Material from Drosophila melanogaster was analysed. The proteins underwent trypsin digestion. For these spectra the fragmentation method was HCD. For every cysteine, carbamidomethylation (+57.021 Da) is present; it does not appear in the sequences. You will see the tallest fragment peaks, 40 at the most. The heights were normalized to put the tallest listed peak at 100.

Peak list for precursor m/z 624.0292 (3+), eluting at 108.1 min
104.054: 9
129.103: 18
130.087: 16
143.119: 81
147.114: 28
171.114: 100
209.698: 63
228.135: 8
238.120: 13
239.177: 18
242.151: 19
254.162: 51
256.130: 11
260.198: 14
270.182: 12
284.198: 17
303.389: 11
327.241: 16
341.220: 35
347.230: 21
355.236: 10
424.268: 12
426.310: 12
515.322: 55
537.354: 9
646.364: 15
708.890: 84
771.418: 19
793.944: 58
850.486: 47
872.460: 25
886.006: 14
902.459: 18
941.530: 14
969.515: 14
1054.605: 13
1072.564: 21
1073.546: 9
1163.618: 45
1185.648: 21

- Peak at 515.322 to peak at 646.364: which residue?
  Spacing 131.042 -> methionine (M), residue mass 131.040.

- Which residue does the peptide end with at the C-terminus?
  Lysine (K)

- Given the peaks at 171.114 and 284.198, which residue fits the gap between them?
  The residue mass of leucine or isoleucine (L/I) is 113.084, which matches the gap of 113.084.

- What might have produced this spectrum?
  * VALGIPRPPPPEMPASLK - firm, 99%

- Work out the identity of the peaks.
  m/z 147.114: y1
m/z 260.198: y2
m/z 347.230: y3
m/z 515.322: y5
m/z 646.364: y6
m/z 872.460: y8
m/z 969.515: y9
m/z 1163.618: y11
m/z 708.890: y13^2+
m/z 793.944: y15^2+
m/z 850.486: y16^2+
m/z 886.006: y17^2+
m/z 171.114: b2
m/z 284.198: b3
m/z 341.220: b4
m/z 129.103: y1-H2O
m/z 130.087: y1-NH3
m/z 143.119: a2
m/z 238.120: internal PAS-H2O
m/z 242.151: internal ALG
m/z 254.162: internal PR
m/z 256.130: internal PAS
m/z 355.236: internal ALGI
m/z 424.268: internal GIPR
m/z 104.054: M immonium